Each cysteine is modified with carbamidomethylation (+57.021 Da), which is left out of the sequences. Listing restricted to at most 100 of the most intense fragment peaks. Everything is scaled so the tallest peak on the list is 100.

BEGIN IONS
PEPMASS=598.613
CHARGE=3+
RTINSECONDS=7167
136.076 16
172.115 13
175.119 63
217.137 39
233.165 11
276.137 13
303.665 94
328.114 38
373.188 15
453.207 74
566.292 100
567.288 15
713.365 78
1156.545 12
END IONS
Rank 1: MIQFSPDDFFIYDR (90%)
PTMs: none | Calculated mass: 1792.8131 Da | Share of listed intensity explained: 73% | Bond coverage: 5 of 13 | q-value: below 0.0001 | Residues whose order the peaks leave open: M1-Q3, F4-F9, Y12-D13
Interpreted peaks: [(136.076, "immonium Y"), (175.119, "y1"), (217.137, "a2"), (328.114, "int(PDD)"), (373.188, "b3"), (453.207, "y3"), (566.292, "y4"), (713.365, "y5")]

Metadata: The origin of the sample is Streptococcus mutans serotype C. Sample conditions: material: cytoplasmic membrane; medium: Terleckyj defined medium; genotype: wild type. Proteolysis: trypsin. Acquired on Q Exactive HF.